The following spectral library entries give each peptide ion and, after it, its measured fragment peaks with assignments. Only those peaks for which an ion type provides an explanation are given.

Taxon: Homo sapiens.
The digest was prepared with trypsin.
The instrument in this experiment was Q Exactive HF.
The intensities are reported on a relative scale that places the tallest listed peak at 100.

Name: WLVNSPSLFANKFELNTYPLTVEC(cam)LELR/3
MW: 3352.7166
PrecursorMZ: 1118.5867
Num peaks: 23
272.177 47 a2
288.205 11 y2
300.173 20 b2
301.153 6 int(VNS)
399.241 7 b3
417.249 4 y3
630.323 3 int(PSLFAN)
690.368 10 y5
819.407 13 y6
918.480 16 y7
1019.521 21 y8
1132.606 8 y9
1212.634 6 y10-NH3
1229.664 100 y10
1377.714 3 y23++
1392.730 21 y11
1493.768 12 y12
1590.806 4 y13-NH3
1607.813 13 y13
1720.898 8 y14
1849.946 10 y15
1997.003 7 y16
2239.138 3 y18
ID confidence: secure

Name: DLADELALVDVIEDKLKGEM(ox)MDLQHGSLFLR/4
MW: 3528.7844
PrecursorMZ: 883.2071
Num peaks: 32
300.156 38 b3
314.172 33 int(ELA)
316.115 50 int(ADE)
328.187 35 int(LVD)
358.162 68 int(DEL)
399.224 56 int(ALVD)
415.182 34 b4
415.237 45 y7++
427.256 26 int(ELAL)
429.199 58 int(LADE)
544.226 40 b5
692.407 89 y6
825.763 40 y21+++
829.468 95 y7
889.441 29 y15++
957.529 44 y8
1010.033 48 y17++
1055.533 26 b10
1056.540 29 b10 isotope
1067.540 31 y18++
1070.606 72 y9
1132.067 27 y19++
1132.559 47 y19++ isotope
1185.631 35 y10
1238.146 33 y21++
1287.152 29 b23++
1295.651 100 y22++
1313.183 28 y23-CH4SO++
1316.675 24 y11
1345.184 43 y23++
1585.770 52 y14-CH4SO
1649.761 36 y14
ID confidence: probable
Competing matches: DLADELALVDVIEDKLKGEMM(ox)DLQHGSLFLR | outside chance